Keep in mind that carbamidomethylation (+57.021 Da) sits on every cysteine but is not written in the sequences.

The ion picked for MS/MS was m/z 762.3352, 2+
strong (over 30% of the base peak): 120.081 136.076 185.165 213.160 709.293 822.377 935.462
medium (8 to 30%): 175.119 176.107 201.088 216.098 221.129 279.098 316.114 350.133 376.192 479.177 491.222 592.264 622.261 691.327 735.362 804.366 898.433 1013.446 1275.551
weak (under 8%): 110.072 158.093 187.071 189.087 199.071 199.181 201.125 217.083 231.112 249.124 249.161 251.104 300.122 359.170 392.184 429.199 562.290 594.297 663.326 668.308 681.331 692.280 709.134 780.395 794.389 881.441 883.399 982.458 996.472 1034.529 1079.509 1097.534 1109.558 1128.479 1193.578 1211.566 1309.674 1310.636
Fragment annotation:
immonium F: 120.081
immonium Y: 136.076
y1-NH3: 158.093
y1: 175.119
a2: 221.129
b2-H2O: 231.112
b2: 249.124
TFDD internal: 479.177
y6: 735.362
y7: 898.433
y8: 1013.446
y9: 1128.479
y10: 1275.551
Sequence: FTFDDYGMSWVR, 90%
Formula: C71H94N16O20S
Calculated monoisotopic mass: 1522.6551 Da
Explained intensity: 23%
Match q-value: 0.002
Residues whose order the peaks leave open: F1-T2, G7-V11

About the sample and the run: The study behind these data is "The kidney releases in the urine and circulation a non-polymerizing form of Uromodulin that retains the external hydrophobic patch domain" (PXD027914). The sample was sourced from Homo sapiens. Sample conditions: material: urine; method: Orbitrap Exploris 480, FAIMS 3 compensation voltages, 180 min gradient. Enzyme: trypsin. The spectra were recorded with HCD fragmentation.